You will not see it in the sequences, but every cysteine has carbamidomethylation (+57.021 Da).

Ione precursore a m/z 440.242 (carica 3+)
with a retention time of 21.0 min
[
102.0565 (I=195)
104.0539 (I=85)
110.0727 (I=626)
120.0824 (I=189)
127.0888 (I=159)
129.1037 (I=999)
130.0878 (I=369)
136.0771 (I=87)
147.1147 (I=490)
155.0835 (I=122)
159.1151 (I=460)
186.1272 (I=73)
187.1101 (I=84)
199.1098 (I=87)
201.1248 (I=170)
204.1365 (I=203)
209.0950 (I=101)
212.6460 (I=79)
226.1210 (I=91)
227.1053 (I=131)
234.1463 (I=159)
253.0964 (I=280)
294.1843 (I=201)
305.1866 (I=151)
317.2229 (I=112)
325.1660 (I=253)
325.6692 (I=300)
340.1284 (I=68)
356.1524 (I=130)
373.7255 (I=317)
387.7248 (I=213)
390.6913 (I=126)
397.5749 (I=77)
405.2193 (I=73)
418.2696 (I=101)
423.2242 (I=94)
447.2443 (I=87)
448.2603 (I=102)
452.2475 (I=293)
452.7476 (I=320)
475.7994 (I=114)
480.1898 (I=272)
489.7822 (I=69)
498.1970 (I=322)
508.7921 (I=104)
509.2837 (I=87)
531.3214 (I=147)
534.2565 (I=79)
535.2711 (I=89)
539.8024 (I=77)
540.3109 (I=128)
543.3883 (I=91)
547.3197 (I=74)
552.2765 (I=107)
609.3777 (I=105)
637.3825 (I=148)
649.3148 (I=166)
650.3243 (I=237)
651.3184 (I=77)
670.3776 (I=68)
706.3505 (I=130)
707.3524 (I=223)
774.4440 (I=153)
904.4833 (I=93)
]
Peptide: SVDLPHCHLIK
ID confidence: near certain, 98%
Modified residues: only the fixed ones | Elemental formula: C58H95N17O16S | Intensity explained: 34% | Cleavages seen: 5 of 10 | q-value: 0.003 | Source protein: Serum paraoxonase/arylesterase 2 (PON2, Q15165) | Protein positions: 36-46 | Taxon: Homo sapiens | Termini: one end was not made by the enzyme
Ion assignments:
- y(1), 147.1147
- y(5), 670.3776
- y(7), 904.4833
- y(7)^2, 452.7476
- y(8)^2, 509.2837
- b(2), 187.1101
- b(6)^2, 325.1660
- y(1)-H2O, 129.1037
- y(1)-NH3, 130.0878
- a(2), 159.1151
- Imm-H, 110.0727

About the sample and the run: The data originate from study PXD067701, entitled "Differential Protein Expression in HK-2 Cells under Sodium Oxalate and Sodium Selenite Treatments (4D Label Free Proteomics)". The biological material was derived from Homo sapiens. Recorded for this sample: strain: HK-2; material: cells; treatment: sodium oxalate. The digest was prepared with trypsin. Tandem mass spectra were obtained on Q Exactive by means of HCD fragmentation.